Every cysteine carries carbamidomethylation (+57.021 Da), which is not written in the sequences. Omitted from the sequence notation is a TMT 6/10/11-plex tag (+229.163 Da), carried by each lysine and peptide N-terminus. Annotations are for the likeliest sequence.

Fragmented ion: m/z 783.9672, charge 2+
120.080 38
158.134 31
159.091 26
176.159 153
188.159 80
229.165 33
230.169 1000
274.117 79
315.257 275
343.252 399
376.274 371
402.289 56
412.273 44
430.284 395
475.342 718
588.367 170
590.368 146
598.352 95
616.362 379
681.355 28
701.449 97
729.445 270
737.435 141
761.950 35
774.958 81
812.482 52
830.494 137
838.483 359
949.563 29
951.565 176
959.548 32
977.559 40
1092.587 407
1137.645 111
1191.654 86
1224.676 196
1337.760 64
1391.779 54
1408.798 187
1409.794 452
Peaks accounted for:
- 376.274: y1
- 475.342: y2
- 590.368: y3
- 737.435: y4
- 838.483: y5
- 951.565: y6
- 1137.645: y7
- 1224.676: y8
- 343.252: b1
- 430.284: b2
- 616.362: b3
- 729.445: b4
- 830.494: b5
- 977.559: b6
- 1092.587: b7
- 1191.654: b8
- 412.273: b2-18
- 598.352: b3-18
- 812.482: b5-18
- 959.548: b6-18
- 315.257: a1
- 402.289: a2
- 588.367: a3
- 701.449: a4
- 949.563: a6
- 774.958: precursor-18^2
- 274.117: int. SW
- 120.080: immonium F
- 159.091: immonium W
- 230.169: whole tag
Candidate sequences: {"LSWITFDVK": "99%"}
Chemical formula: C70[13C]8H121N13[15N]2O18
Explained intensity: 85%
Bond coverage: 8 of 8
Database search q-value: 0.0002
Measured neutral mass: 1565.920 Da
Residues the ladder does not order: none

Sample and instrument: The analysed material came from Nematostella vectensis. Sample conditions: material: decellularized mesoglea (extracellular matrix). Cleaved with trypsin. Instrument = Q Exactive.